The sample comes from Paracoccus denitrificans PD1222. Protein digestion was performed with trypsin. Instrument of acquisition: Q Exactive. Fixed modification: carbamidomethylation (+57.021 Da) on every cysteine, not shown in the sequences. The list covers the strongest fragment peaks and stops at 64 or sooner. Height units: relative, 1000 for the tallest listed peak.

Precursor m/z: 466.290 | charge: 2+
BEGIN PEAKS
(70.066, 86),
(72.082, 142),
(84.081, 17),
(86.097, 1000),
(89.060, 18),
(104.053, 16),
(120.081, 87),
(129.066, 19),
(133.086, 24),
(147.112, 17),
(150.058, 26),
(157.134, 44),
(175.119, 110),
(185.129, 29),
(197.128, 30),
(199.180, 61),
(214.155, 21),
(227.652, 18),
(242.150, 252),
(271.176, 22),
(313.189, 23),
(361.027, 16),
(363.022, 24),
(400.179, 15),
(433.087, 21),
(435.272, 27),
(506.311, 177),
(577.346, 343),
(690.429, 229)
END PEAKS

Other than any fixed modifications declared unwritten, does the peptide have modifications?
No, nothing to report.

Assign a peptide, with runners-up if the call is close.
{"AGLLAAFIR": "confident"}

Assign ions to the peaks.
175.12 y1 +R, 435.27 y3 +FI, 506.31 y4 +A, 577.35 y5 +A, 690.43 y6 +L, 129.07 b2 +AG, 242.15 b3 +L, 271.18 y2-NH3, 214.16 a3, 157.13 int LA-CO, 185.13 int LA, 86.10 imm L/I, 120.08 imm F

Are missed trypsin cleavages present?
Missed sites: 0.